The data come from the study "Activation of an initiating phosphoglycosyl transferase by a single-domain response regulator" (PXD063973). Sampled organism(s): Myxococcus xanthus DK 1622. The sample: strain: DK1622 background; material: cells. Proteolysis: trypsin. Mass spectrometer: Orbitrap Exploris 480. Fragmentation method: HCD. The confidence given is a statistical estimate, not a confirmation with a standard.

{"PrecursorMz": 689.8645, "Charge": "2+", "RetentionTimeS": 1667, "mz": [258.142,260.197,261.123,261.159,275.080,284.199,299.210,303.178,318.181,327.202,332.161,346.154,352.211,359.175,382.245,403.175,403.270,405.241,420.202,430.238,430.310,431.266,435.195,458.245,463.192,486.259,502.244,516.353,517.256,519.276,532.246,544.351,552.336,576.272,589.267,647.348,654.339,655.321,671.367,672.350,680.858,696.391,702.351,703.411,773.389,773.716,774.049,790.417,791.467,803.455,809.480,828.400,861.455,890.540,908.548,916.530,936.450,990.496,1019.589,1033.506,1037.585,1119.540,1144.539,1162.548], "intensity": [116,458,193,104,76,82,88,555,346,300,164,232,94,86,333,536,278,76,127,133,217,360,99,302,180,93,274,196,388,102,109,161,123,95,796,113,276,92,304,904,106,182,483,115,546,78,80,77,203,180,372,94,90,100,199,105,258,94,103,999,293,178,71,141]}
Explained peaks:
260.197 y2 +LK
803.455 y7
916.530 y8 +L
463.192 b4
576.272 b5 +L
790.417 b7 +TL
861.455 b8 +A
990.496 b9 +E
1119.540 b10 +E
773.389 b7-NH3
680.858 precursor-H2O++
Likeliest peptide: [Gln->pyro-Glu]-QVDHLTLAEELK
ID confidence: 0.90
Competing matches: none close
Mods: cyclisation to pyroglutamate on the N-terminus | Molecular formula: C61H99N15O21 | Error: +0.3 ppm | Matched intensity: 14% | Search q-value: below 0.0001 | Protein match: Replicative DNA helicase (dnaB, Q1D285) | Position in protein: 67-78 | Taxon: Myxococcus xanthus | Order not fixed by the main ion series: Q1-H4, T6-L7, L11-K12
Looks chimeric with: EKVEPLLVEPYALGNDQR [z=3] - y2 303.178, b4 486.259, y4 532.246, b6 696.391, b7 809.480, b8 908.548, y9 1033.506, y10 1162.548